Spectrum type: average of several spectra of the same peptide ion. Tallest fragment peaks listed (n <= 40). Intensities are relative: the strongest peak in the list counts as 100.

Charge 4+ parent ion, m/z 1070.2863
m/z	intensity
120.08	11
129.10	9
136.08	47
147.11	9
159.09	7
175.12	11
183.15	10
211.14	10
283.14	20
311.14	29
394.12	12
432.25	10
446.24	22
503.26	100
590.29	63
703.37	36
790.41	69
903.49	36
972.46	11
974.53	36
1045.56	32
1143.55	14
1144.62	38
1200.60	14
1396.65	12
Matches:
1. ELGYTVDKEEHVVGLNC[Carbamidomethyl]IASAIYDDVGSVVAAISISGPSSR | strong
PTMs: carbamidomethylation on C17
Formula: C185H297N49O65S
Intensity explained: 81%
Protein match: HTH-type transcriptional repressor AllR (allR, P0ACN4)
Location: 201-241
Taxon: Escherichia coli
Peaks accounted for: 175.12 (y1); 446.24 (y4); 503.26 (y5); 590.29 (y6); 703.37 (y7); 790.41 (y8); 903.49 (y9); 974.53 (y10); 1045.56 (y11); 1144.62 (y12); 972.46 (b17^2); 1143.55 (b21^2); 1396.65 (b25^2); 394.12 (int(YDD)); 136.08 (immonium Y)

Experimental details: Material from Escherichia coli was analysed. The experiment used HCD for fragmentation.